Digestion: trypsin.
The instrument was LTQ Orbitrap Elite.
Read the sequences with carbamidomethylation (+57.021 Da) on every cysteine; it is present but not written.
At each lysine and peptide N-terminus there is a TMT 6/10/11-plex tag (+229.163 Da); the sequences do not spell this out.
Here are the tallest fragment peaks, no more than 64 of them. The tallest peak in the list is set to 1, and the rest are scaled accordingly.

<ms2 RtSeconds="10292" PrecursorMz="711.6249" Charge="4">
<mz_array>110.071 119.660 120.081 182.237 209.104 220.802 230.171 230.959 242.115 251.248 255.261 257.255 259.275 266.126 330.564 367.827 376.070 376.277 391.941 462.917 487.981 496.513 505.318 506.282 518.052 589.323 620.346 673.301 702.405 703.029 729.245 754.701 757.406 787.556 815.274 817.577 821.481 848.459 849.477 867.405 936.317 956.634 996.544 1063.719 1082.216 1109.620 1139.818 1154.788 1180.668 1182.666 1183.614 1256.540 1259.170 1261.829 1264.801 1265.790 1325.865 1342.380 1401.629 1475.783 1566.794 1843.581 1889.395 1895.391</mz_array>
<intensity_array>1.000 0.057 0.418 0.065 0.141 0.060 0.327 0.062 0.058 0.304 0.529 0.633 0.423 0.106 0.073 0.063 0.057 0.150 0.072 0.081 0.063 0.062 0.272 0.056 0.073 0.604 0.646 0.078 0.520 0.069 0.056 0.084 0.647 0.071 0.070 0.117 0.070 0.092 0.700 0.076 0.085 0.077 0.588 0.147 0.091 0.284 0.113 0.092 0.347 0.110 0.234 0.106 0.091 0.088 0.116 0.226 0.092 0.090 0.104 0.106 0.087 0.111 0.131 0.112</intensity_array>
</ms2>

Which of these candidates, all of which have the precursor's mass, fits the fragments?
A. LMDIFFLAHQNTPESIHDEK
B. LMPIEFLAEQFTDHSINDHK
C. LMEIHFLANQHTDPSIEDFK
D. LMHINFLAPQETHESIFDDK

LMDIFFLAHQNTPESIHDEK, option A. b and y ions matched in the spectrum: 11 for A, 1 for B, 1 for C and 1 for D.

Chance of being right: 0.99
Assigned peaks:
376.277  y1 +K
505.318  y2 +E
620.346  y3 +D
757.406  y4 +H
1183.614  y8
589.323  b3 +LMD
702.405  b4 +I
849.477  b5 +F
996.544  b6 +F
1109.620  b7 +L
1180.668  b8 +A
821.481  a5
209.104  int AH
266.126  int HQ
110.071  immonium H
120.081  immonium F
230.171  cleaved tag